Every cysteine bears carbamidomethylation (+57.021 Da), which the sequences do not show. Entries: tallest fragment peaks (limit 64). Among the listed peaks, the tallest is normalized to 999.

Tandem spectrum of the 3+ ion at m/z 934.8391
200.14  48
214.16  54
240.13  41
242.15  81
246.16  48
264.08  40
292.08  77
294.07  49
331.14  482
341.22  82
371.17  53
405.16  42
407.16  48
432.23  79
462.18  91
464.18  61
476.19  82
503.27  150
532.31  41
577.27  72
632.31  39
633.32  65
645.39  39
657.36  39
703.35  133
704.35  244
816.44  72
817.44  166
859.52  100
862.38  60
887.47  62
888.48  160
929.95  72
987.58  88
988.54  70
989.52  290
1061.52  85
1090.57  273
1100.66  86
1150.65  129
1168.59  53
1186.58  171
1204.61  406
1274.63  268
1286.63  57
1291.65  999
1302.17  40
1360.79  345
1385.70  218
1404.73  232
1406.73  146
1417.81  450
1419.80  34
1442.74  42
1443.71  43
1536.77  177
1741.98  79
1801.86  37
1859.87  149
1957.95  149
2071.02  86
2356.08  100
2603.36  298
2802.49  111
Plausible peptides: {"AKPGLSSFGESPAGVGPYLQTLIEGAKK": "high"}
Modified residues: none | Intensity explained: 24% | Bond coverage: 10 of 27 | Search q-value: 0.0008 | Source protein: Uncharacterized protein (NEMVEDRAFT_v1g236715, A7RX67) | Residues: 70-97 | Species: Nematostella vectensis | Stretches of unproven order: A1-K2, P3-S11, P12-G14, P17-Y18, T21-L22, E24-K28
Peaks accounted for:
1417.81,y13
1360.79,y12
2603.36,y26
1385.70,b15
2802.49,parent
859.52,y8
987.58,y9
1100.66,y10
1061.52,b11
1741.98,y17
1286.63,b14
200.14,b2
532.31,y5
645.39,y6

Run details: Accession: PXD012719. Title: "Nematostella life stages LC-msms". This sample is of Nematostella vectensis origin. Proteolysis: trypsin. The experiment used Q Exactive as its mass spectrometer. Fragments with a clear isotope pattern were recalculated as singly charged ions.